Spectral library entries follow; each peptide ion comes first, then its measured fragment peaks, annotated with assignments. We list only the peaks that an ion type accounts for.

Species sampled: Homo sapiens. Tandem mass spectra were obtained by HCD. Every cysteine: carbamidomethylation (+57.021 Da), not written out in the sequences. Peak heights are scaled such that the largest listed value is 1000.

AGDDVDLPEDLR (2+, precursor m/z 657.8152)
129.067  81 <b2>
175.120  71 <y1>
187.109  47 <int(DV-CO)>
201.124  14 <int(DL-CO)>
215.104  39 <int(DV)>
229.119  23 <int(DL)>
231.062  46 <int(DD)>
244.094  160 <b3>
288.084  121 <int(GDD)>
288.204  482 <y2>
330.131  61 <int(DDV)>
341.111  63 <b4-H2O>
342.132  33 <int(PED)>
359.121  352 <b4>
387.153  38 <int(GDDV)>
403.232  52 <y3>
430.196  209 <a5>
440.181  37 <b5-H2O>
443.218  15 <int(DVDL)>
445.159  39 <int(DDVD)>
455.214  20 <int(DLPE)>
458.191  83 <b5>
532.275  28 <y4>
555.208  54 <b6-H2O>
573.218  83 <b6>
612.303  44 <y5-NH3>
629.328  1000 <y5>
668.295  25 <b7-H2O>
686.303  40 <b7>
742.413  453 <y6>
840.420  24 <y7-NH3>
857.440  821 <y7>
956.510  151 <y8>
1071.536  83 <y9>
1186.569  16 <y10>
1187.576  16 <y10 iso1>
1243.586  16 <y11>
Confidence: near certain, 99%

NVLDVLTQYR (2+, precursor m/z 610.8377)
136.076  34 <immonium Y>
158.093  35 <y1-NH3>
175.120  153 <y1>
185.166  29 <int(VL-CO)>
186.125  1000 <a2>
187.109  26 <int(DV-CO)>
197.093  21 <b2-NH3>
201.124  19 <int(LD-CO)>
213.161  20 <int(VL)>
214.120  337 <b2>
215.103  20 <int(DV)>
229.119  30 <int(LD)>
230.113  26 <int(TQ)>
309.193  56 <b3-H2O>
310.177  53 <b3-NH3>
321.157  53 <y2-NH3>
327.204  135 <b3>
328.186  58 <int(VLD)>
338.183  108 <y2>
425.206  33 <b4-NH3>
442.231  60 <b4>
449.213  25 <y3-NH3>
466.242  76 <y3>
541.301  28 <b5>
550.263  36 <y4-NH3>
567.292  334 <y4>
662.366  23 <y5-H2O>
663.352  30 <y5-NH3>
680.375  434 <y5>
761.438  20 <y6-H2O>
779.445  469 <y6>
876.460  22 <y7-H2O>
877.449  32 <y7-NH3>
894.472  471 <y7>
989.541  28 <y8-H2O>
990.533  30 <y8-NH3>
1007.557  647 <y8>
Confidence: near certain, 99%

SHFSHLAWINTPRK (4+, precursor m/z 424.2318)
110.072  538 <immonium H>
120.081  417 <immonium F>
129.103  623 <y1-H2O>
130.087  373 <y1-NH3>
147.113  360 <y1>
159.092  1000 <immonium W>
197.105  121 <a2>
207.089  95 <b2-H2O>
225.099  734 <b2>
230.130  125 <int(AW-CO)>
254.162  101 <int(PR)>
258.124  206 <int(AW)>
298.634  227 <b5^2+>
355.176  318 <b6^2+>
364.727  98 <y6^2+>
372.167  260 <b3>
390.694  334 <b7^2+>
400.268  697 <y3>
457.765  153 <y7^2+>
459.201  112 <b4>
483.735  377 <b8^2+>
493.281  137 <y8^2+>
501.316  271 <y4>
568.264  107 <a5>
578.248  173 <b5-H2O>
596.256  230 <b5>
597.349  135 <y5-H2O>
598.336  237 <y5-NH3>
615.358  605 <y5>
709.343  104 <b6>
728.440  133 <y6>
780.381  254 <b7>
Confidence: near certain, 99%